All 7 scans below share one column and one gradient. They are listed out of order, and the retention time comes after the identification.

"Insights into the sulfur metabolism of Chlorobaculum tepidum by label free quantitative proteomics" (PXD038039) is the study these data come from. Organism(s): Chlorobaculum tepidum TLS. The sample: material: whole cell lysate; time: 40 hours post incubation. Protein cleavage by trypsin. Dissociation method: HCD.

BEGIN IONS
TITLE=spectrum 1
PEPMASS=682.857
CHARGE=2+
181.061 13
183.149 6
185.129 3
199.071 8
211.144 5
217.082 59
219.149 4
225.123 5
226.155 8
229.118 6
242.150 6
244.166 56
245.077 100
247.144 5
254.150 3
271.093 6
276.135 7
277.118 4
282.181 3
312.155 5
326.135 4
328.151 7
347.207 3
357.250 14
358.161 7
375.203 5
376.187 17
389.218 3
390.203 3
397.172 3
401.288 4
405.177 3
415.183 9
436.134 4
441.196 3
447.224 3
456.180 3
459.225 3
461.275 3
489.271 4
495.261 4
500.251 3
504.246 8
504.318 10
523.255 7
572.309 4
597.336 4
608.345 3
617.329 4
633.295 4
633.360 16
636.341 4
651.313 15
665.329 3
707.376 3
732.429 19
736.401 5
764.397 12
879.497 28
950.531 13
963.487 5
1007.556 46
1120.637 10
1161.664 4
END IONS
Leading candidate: DELGAFVEFLPK [99%]
What each peak is: int(LP-CO) = 183.149 | int(LP) = 211.144 | a2 = 217.082 | int(FV-CO) = 219.149 | y2-H2O = 226.155 | int(VE) = 229.118 | int(LGA) = 242.150 | y2 = 244.166 | b2 = 245.077 | int(FV) = 247.144 | int(GAF) = 276.135 | int(EF) = 277.118 | y3 = 357.250 | b3 = 358.161 | int(GAFV) = 375.203 | int(FVE) = 376.187 | int(LGAF) = 389.218 | int(EFL) = 390.203 | b4-H2O = 397.172 | b4 = 415.183 | int(AFVE) = 447.224 | int(VEFL) = 489.271 | y4 = 504.318 | int(FVEF) = 523.255 | y5 = 633.360 | y6 = 732.429 | y7 = 879.497 | y8 = 950.531 | y9 = 1007.556 | y10 = 1120.637
Elution time: 172.2 minutes

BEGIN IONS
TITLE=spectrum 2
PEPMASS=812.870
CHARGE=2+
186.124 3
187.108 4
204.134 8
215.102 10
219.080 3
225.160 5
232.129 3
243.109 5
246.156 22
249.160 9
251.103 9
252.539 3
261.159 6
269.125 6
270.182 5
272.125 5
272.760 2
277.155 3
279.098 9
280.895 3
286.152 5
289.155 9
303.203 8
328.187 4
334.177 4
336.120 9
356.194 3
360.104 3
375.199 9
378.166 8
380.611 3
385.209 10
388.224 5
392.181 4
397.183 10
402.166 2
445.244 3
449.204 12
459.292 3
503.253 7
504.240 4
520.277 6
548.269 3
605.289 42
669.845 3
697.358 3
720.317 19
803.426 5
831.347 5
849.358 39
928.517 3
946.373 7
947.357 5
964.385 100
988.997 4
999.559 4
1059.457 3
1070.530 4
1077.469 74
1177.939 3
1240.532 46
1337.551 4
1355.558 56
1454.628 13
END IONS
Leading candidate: GIVDYIDEDTEEAR [99%]
What each peak is: int(VD-CO) = 187.108 | int(VD) = 215.102 | y2 = 246.156 | int(YI-CO) = 249.160 | int(DY-CO) = 251.103 | b3 = 270.182 | int(YI) = 277.155 | int(DY) = 279.098 | int(IVD) = 328.187 | int(DED) = 360.104 | y3 = 375.199 | int(VDY) = 378.166 | b4 = 385.209 | int(DYI) = 392.181 | y4 = 504.240 | a5 = 520.277 | b5 = 548.269 | y5 = 605.289 | y6 = 720.317 | y7-H2O = 831.347 | y7 = 849.358 | y8-H2O = 946.373 | y8-NH3 = 947.357 | y8 = 964.385 | y9-H2O = 1059.457 | y9 = 1077.469 | y10 = 1240.532 | y11-H2O = 1337.551 | y11 = 1355.558 | y12 = 1454.628
Elution time: 112.2 minutes

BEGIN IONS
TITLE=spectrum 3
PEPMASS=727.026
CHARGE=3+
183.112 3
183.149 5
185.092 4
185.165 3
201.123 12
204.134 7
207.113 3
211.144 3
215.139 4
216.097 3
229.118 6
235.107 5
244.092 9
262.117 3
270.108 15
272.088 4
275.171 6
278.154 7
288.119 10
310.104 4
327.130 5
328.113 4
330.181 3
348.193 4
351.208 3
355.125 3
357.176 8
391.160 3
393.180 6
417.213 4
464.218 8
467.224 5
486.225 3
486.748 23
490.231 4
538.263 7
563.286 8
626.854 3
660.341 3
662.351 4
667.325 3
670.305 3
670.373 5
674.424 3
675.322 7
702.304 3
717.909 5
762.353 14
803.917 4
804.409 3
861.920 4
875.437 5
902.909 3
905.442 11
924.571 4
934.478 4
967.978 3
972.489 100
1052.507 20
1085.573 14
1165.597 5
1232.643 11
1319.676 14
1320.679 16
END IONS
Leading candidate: IDQTDSSLSFLPLSHAYER [99%]
What each peak is: int(LP-CO) = 183.149 | a2 = 201.123 | int(SF-CO) = 207.113 | int(LP) = 211.144 | int(DQ-CO) = 216.097 | b2 = 229.118 | int(SF) = 235.107 | int(DQ) = 244.092 | int(LSF-H2O) = 330.181 | int(LSF) = 348.193 | b3 = 357.176 | y3 = 467.224 | y8++ = 486.748 | y4 = 538.263 | y11++ = 660.341 | y5 = 675.322 | y6 = 762.353 | y14++ = 803.917 | y7 = 875.437 | y8 = 972.489 | y9 = 1085.573 | y10 = 1232.643 | y11 = 1319.676 | y11 M+1 = 1320.679
Probably mixed in: GTEIFNEVVADMK, charge 2, m/z 726.86; its peaks: y2 = 278.154 | b3 = 288.119 | y3 = 393.180 | y4 = 464.218 | y5 = 563.286 | y6 = 662.351 | y8 = 905.442 | y9 = 1052.507 | y10 = 1165.597
Elution time: 139.6 minutes

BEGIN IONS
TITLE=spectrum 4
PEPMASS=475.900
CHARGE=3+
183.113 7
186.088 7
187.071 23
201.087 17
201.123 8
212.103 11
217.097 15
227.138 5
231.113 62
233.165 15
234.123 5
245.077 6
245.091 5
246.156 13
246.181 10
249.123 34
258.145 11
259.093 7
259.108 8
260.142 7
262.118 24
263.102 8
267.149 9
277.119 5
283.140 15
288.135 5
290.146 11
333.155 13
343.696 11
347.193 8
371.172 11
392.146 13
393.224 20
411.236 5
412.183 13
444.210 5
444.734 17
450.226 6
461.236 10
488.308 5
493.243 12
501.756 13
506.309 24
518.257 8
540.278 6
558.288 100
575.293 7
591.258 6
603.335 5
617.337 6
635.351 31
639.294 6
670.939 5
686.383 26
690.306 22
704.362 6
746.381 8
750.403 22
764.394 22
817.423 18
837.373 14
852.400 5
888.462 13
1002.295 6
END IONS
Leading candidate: EFFNAMKPNAEK [99%]
What each peak is: a2 = 249.123 | y2-H2O = 258.145 | b2-H2O = 259.108 | b2 = 277.119 | int(PNA) = 283.140 | int(FNA) = 333.155 | y6++ = 343.696 | y3 = 347.193 | int(KPNA) = 411.236 | int(PNAE) = 412.183 | y4-NH3 = 444.210 | y8++ = 444.734 | y4 = 461.236 | y9-NH3++ = 493.243 | y9++ = 501.756 | y5-H2O = 540.278 | y5 = 558.288 | y10++ = 575.293 | b5-H2O = 591.258 | y6 = 686.383 | y7 = 817.423 | y8 = 888.462
Probably mixed in: DAEELFAR, charge 2, m/z 475.73; its peaks: b2 = 187.071 | y2 = 246.156 | y3 = 393.224 | y4 = 506.309 | y5 = 635.351 | y6 = 764.394
Elution time: 85.5 minutes

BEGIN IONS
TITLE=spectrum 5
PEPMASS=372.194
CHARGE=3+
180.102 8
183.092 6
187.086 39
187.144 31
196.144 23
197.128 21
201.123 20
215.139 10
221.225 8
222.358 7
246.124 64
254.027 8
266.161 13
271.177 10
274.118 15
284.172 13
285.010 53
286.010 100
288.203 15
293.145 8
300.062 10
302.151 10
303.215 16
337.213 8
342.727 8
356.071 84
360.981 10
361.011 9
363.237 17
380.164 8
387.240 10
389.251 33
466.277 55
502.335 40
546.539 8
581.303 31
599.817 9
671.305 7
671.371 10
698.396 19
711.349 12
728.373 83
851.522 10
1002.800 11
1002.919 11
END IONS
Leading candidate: LSWFDYKR [99%]
What each peak is: b2 = 201.123 | y2 = 303.215 | y3 = 466.277 | y4 = 581.303 | y5-NH3 = 711.349 | y5 = 728.373
Elution time: 105.4 minutes

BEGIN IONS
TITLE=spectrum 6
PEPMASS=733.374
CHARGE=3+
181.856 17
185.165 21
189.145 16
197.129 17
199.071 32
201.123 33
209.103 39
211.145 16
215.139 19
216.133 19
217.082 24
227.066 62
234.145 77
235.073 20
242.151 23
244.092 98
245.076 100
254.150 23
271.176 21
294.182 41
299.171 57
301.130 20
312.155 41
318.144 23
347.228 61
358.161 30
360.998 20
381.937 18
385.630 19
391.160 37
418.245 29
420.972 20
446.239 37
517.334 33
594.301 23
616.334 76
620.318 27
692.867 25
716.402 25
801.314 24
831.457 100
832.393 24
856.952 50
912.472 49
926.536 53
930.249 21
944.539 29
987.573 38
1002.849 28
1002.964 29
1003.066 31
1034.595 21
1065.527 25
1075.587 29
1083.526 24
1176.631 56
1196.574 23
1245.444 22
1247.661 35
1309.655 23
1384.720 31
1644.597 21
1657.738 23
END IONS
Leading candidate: EDIQGSIAHATMLGEQGIISK [99%]
What each peak is: int(SI) = 201.123 | int(AH) = 209.103 | y2-H2O = 216.133 | a2 = 217.082 | b2-H2O = 227.066 | y2 = 234.145 | int(IQ) = 242.151 | b2 = 245.076 | int(IQG) = 299.171 | y3 = 347.228 | b3 = 358.161 | y5 = 517.334 | y13++ = 692.867 | y8 = 831.457 | b16-H2O++ = 832.393 | y17++ = 856.952 | y18-NH3++ = 912.472 | y9-H2O = 926.536 | y9 = 944.539 | y10 = 1075.587 | y11 = 1176.631 | y12 = 1247.661 | y13 = 1384.720
Elution time: 130.0 minutes

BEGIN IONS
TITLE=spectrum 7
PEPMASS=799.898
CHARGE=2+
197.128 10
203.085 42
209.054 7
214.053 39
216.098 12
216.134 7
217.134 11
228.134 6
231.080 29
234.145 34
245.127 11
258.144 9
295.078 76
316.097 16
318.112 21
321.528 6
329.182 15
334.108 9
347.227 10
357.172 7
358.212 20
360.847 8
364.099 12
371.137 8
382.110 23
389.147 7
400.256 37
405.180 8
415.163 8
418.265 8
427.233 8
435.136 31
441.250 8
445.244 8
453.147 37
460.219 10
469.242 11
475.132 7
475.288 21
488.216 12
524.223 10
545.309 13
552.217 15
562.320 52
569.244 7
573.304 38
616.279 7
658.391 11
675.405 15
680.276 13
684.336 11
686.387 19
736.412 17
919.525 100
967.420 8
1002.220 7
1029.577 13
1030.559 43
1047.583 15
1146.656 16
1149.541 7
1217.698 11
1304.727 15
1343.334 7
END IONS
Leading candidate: M(ox)M(ox)SAVQPFISGAISK [99%]
What each peak is: int(SGA) = 216.098 | y2-H2O = 216.134 | int(PF-CO) = 217.134 | int(VQ) = 228.134 | b2-CH4SO = 231.080 | y2 = 234.145 | int(PF) = 245.127 | int(SAV) = 258.144 | b2 = 295.078 | b3-CH4SO = 318.112 | int(ISGA) = 329.182 | y3 = 347.227 | int(PFI) = 358.212 | b3-H2O = 364.099 | b3 = 382.110 | b4-CH4SO = 389.147 | y4-H2O = 400.256 | int(M(ox)SAV) = 405.180 | y4 = 418.265 | b4-H2O = 435.136 | int(PFIS) = 445.244 | b4 = 453.147 | y5 = 475.288 | b5-CH4SO = 488.216 | a5 = 524.223 | b5 = 552.217 | y6 = 562.320 | int(PFISGA) = 573.304 | b6-CH4SO = 616.279 | y7 = 675.405 | b6 = 680.276 | y9 = 919.525 | y10-H2O = 1029.577 | y10-NH3 = 1030.559 | y10 = 1047.583 | y11 = 1146.656 | y12 = 1217.698 | y13 = 1304.727
Elution time: 112.6 minutes